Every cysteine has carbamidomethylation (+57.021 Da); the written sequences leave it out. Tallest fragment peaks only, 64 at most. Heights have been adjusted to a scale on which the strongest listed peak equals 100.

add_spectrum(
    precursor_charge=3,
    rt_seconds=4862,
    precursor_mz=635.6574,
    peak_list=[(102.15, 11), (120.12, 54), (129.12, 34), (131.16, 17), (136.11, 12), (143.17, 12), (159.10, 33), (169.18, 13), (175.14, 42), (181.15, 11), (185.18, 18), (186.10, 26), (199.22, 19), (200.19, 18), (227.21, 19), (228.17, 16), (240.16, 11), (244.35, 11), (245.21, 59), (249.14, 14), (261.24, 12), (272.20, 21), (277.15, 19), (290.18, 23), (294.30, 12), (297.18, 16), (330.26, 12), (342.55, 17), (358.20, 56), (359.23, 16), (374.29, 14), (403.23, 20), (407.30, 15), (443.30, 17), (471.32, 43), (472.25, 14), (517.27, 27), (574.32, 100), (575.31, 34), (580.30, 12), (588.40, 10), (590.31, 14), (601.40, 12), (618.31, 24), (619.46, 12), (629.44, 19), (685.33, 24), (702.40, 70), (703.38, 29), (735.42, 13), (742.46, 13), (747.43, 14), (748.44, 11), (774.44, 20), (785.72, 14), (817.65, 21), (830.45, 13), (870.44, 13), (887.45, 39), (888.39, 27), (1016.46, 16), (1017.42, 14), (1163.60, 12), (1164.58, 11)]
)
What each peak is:
175.14	y1 +R
290.18	y2 +D
403.23	y3 +I
517.27	y4 +N
574.32	y5 +G
702.40	y6 +Q
830.45	y7 +Q
887.45	y8 +G
1016.46	y9 +E
1163.60	y10 +F
817.65	y14^2+
159.10	b2 +SA
272.20	b3 +I
629.44	b6 +PM[Oxidation]L
742.46	b7 +L
685.33	y6-NH3
870.44	y8-NH3
131.16	a2
601.40	a6
120.12	imm(F)
575.31	y5 iso1
703.38	y6 iso1
888.39	y8 iso1
1164.58	y10 iso1
Best hit: SAIPM[Oxidation]LLFEGQQGNIDR [0.99]
Mods: oxidation on M5
Chemical formula: C82H133N23O27S
Theoretical neutral mass: 1903.9462 Da
Precursor mass error: +2.2 ppm
From protein: Putative DNA-directed RNA polymerase beta' subunit (SPN3US_0035, G5DEC8)
Measured neutral mass: 1903.950 Da
Stretches of unproven order: S1-A2, P4-L6

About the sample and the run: Sample species: Salmonella phage SPN3US. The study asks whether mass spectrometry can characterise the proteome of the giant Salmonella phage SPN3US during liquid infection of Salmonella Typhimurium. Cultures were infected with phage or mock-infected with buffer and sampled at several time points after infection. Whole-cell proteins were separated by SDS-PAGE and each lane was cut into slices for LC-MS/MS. The protease used was trypsin. The instrument used was Orbitrap Fusion Lumos. Expect fragment mass errors of up to 0.5 m/z.